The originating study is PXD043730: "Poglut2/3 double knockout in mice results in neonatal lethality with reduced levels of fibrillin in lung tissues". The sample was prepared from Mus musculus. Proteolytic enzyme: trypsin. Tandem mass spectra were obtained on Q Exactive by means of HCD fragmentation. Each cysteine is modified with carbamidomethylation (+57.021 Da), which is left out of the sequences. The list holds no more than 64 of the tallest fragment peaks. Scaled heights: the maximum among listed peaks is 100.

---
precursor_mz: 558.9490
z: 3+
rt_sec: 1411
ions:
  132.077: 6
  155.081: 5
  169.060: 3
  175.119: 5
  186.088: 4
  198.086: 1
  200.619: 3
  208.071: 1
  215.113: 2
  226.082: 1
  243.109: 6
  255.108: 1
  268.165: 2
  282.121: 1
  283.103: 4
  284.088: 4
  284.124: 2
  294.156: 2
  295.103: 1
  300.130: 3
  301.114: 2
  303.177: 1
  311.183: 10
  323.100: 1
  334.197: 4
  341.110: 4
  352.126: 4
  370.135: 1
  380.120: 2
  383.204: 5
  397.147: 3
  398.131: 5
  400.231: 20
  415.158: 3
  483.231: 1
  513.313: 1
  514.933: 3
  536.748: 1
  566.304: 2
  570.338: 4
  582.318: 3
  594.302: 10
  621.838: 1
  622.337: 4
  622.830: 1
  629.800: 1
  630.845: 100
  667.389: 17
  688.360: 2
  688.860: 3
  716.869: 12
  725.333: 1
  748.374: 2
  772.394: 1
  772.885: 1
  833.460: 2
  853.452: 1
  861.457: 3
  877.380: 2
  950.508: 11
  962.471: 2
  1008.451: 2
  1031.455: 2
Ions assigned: y1 +R 175.12; y3 +GA 303.18; y4 +P 400.23; y4 2+ 200.62; y5 +L 513.31; y6 +G 570.34; y7 +P 667.39; y7 2+ 334.20; y9 +GE 853.45; y10 +P 950.51; y12 2+ +GR 582.32; y13 2+ +P 630.85; y14 2+ +D 688.36; y15 2+ +G 716.87; b3 +GGQ 243.11; b4 +G 300.13; b5 +D 415.16; b8 +PGR 725.33; b11 +PGE 1008.45; y4-NH3 383.20; y13-H2O 2+ 621.84; y13-NH3 2+ 622.34; b3-NH3 226.08; b4-H2O 282.12; b4-NH3 283.10; b5-H2O 397.15; b5-NH3 398.13; b14-NH3 2+ 629.80; a3 215.11; internal PG 155.08; internal GQ 186.09; internal PGL 268.17; internal PGE 284.12; internal QGD 301.11; internal PGR 311.18; internal PGRPGE 594.30; y14 2+ iso1 688.86
Hits:
1) GGQGDPGRPGEPGLPGAR 0.70
2) GANGDPGRPGEPGLPGAR 0.20